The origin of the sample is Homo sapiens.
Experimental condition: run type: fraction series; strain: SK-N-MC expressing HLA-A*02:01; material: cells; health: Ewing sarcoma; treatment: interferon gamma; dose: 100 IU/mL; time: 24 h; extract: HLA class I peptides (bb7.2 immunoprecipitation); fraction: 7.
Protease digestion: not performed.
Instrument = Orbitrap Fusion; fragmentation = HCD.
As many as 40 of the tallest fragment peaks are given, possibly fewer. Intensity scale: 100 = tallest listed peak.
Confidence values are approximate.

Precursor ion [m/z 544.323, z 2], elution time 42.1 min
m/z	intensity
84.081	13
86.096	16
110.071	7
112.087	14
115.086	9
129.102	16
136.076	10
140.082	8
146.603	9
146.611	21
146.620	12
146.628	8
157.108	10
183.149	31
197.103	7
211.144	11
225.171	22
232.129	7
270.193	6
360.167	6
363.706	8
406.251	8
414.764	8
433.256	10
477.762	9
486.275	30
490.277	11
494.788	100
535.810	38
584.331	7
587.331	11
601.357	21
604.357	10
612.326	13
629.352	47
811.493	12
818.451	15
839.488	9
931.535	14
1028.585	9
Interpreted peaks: 86.096 immonium L/I | 112.087 immonium R-NH3 | 136.076 immonium Y | 232.129 y2+ | 270.193 b2+ | 363.706 b6-NH3++ | 433.256 b3+ | 490.277 b4+ | 535.810 precursor-NH3++ | 629.352 b5-NH3+ | 818.451 y7+ | 839.488 b7-NH3+ | 931.535 y8+
Top hit: RLYGRPINV, probability 0.99
Formula: C49H82N16O12 | Bonds covered: 5 of 8 | Protein match: Splicing regulator RBM11 (RBM11, P57052) | Location: 74-82 | Neutral mass: 1086.631 Da | Order not fixed by the main ion series: R5-I7, N8-V9